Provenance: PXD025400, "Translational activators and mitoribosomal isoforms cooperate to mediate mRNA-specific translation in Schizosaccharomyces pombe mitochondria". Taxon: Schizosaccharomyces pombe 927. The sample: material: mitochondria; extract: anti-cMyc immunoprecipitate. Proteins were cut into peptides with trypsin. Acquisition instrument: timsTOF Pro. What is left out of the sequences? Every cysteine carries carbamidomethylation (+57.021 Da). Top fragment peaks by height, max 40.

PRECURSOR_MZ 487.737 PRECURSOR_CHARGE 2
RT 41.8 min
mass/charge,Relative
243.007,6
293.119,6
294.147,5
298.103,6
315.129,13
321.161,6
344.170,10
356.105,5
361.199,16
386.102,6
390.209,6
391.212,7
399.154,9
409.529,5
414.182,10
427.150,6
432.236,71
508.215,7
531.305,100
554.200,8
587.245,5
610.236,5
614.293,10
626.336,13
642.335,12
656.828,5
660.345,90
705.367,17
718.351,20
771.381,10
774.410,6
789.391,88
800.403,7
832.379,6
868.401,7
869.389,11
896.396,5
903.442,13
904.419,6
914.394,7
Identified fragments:
mz,ion
531.305,y4+
660.345,y5+
789.391,y6+
432.236,y3+
361.199,y2+
315.129,b3+
642.335,y5-H2O+
344.170,y2-NH3+
771.381,y6-H2O+
427.150,b4-NH3+
298.103,b3-NH3+
Proposed peptide: ANEEVAWR
Chance of being right: 99%
Alternatives: nothing close
Monoisotopic mass: 973.4617 Da; Share of listed intensity explained: 65%; Cleavages seen: 5 of 7; From protein: Eukaryotic translation initiation factor 3 subunit C (nip1, O14164); Precursor neutral mass: 973.459 Da; Order not fixed by the main ion series: A1-N2, W7-R8